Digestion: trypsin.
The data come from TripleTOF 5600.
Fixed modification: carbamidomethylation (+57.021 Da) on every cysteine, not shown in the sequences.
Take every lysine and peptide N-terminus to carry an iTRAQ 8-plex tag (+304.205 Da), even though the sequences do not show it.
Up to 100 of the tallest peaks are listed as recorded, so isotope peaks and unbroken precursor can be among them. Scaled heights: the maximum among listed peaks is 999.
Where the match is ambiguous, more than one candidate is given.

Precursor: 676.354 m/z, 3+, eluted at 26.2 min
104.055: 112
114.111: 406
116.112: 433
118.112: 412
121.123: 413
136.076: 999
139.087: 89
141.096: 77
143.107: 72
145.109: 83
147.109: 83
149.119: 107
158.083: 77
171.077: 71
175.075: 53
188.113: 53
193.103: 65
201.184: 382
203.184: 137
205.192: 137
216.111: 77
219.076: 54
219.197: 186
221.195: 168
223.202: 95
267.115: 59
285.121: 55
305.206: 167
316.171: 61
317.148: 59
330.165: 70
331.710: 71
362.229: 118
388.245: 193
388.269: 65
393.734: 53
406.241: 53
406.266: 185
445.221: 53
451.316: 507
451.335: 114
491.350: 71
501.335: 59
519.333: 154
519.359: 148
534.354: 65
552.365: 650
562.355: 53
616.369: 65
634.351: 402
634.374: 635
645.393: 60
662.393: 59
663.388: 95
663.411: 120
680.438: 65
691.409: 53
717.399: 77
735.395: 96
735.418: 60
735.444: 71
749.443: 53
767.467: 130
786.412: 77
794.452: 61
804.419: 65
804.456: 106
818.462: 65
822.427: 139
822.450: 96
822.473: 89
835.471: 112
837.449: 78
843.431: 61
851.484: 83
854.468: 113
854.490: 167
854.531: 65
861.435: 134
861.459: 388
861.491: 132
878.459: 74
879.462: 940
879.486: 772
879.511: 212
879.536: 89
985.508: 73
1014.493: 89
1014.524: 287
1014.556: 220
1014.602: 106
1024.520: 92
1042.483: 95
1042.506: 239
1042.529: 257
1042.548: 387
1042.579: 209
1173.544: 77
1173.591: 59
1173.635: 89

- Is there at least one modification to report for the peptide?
  Nope.

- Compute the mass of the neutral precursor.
  A neutral mass of 2026.040 Da follows from (m/z − 1.00728) × 3.

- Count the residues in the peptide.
  13 residues in total.

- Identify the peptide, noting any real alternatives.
  - TLDTSGYMSSQTK, 99%

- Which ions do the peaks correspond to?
  M immonium = 104.055; tag reporter = 114.111; tag reporter = 116.112; tag reporter = 118.112; tag reporter = 121.123; Y immonium = 136.076; internal-SQT = 317.148; internal-LDT = 330.165; y3-H2O^2 = 331.710; b1 = 406.266; y1 = 451.316; a2 = 491.350; b2-H2O = 501.335; y2-H2O = 534.354; y2 = 552.365; b3-H2O = 616.369; b3 = 634.374; y3-NH3 = 663.388; y3 = 680.438; b4-H2O = 717.399; b4 = 735.418; y4-H2O = 749.443; y4 = 767.467; a5 = 794.452; b5-H2O = 804.456; b5 = 822.450; y5-NH3 = 837.449; a6 = 851.484; y5 = 854.490; b6-H2O = 861.459; b6 = 879.462; b7-H2O = 1024.520; b7 = 1042.529; b8 = 1173.591

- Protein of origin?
  Carnitine palmitoyltransferase 1A (A0ABI8ASE5), residues 172 to 184; the same sequence is also encoded elsewhere (other genes: 6).

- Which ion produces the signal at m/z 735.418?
  m/z 735.418, ion b4, the first 4 residues (TLDT), charge 1+.

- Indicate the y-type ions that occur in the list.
  y1, y2, y3, y4 and y5.